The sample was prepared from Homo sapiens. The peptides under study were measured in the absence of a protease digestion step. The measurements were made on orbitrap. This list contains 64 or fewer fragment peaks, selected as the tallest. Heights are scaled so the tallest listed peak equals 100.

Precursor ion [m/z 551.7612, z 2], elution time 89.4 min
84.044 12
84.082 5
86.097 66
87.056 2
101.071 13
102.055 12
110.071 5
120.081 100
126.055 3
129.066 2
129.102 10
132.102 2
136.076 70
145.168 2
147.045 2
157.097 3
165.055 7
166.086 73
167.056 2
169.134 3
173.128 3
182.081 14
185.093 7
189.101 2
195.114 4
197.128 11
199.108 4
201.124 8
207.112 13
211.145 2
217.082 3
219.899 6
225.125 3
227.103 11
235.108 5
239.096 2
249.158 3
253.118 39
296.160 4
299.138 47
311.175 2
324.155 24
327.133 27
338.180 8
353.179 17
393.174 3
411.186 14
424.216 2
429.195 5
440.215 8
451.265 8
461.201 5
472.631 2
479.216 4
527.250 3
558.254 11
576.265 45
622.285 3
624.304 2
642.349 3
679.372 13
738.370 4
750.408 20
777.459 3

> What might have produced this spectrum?
YYLSPPESF
Match confidence: 0.98

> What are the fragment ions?
120.081: Imm-F | 166.086: y1 | 136.076: Imm-Y | 86.097: Imm-L/I | 299.138: a2 | 576.265: y5 | 253.118: y2 | 327.133: b2 | 324.155: int. PPE | 411.186: int. SPPE | 84.044: Imm-E-H2O | 102.055: Imm-E | 558.254: y5-H2O | 227.103: int. PE | 440.215: b3 | 201.124: int. LS | 185.093: int. SP | 235.108: y2-H2O | 461.201: y4-H2O | 479.216: y4 | 195.114: int. PP | 199.108: int. PE-CO | 217.082: int. ES | 173.128: int. LS-CO | 527.250: b4 | 157.097: int. SP-CO | 624.304: b5

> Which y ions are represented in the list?
y1, y2, y4 and y5.

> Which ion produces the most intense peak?
You are looking at Imm-F at m/z 120.081, which corresponds to the immonium ion of phenylalanine.

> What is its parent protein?
Protein transport protein Sec61 subunit alpha isoform 1 (SEC61A1, P61619), residues 343 to 351.

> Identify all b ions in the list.
b2, b3, b4 and b5.